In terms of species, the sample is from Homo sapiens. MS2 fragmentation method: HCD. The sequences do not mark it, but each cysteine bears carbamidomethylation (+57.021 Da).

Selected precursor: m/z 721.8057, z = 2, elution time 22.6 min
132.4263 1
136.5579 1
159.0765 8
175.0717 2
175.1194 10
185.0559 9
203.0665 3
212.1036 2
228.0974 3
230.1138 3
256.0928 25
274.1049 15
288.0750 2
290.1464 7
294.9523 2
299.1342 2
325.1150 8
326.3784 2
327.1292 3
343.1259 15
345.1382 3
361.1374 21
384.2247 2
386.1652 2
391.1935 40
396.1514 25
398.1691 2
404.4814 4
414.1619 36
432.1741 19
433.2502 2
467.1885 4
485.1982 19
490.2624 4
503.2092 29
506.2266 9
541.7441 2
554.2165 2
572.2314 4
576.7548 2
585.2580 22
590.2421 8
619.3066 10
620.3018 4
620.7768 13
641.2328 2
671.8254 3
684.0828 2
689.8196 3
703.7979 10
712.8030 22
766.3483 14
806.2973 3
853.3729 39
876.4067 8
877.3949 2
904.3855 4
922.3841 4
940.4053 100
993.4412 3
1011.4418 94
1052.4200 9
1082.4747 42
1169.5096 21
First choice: DSASAASSM[+15.9949]EVTDR
Est. probability: 0.99
PTMs: oxidation on M9; Error: -1.6 ppm; Measured neutral mass: 1441.597 Da; Order not shown by the fragments: D1-S2
Peak labels: 159.0765 = int. SA, 175.0717 = a2, 175.1194 = y1, 185.0559 = b2-H2O, 203.0665 = b2, 212.1036 = int. ASA-H2O, 230.1138 = int. ASA, 256.0928 = b3-H2O, 274.1049 = b3, 290.1464 = y2, 343.1259 = b4-H2O, 361.1374 = b4, 391.1935 = y3, 414.1619 = b5-H2O, 432.1741 = b5, 485.1982 = b6-H2O, 490.2624 = y4, 503.2092 = b6, 506.2266 = y9^2, 541.7441 = y10^2, 572.2314 = b7-H2O, 585.2580 = y11^2, 590.2421 = b7, 619.3066 = y5, 620.7768 = y12^2, 712.8030 = prec-H2O^2, 766.3483 = y6, 806.2973 = b9-H2O, 853.3729 = y7, 876.4067 = y8-CH4SO, 922.3841 = y8-H2O, 940.4053 = y8, 993.4412 = y9-H2O, 1011.4418 = y9, 1052.4200 = b11, 1082.4747 = y10, 1169.5096 = y11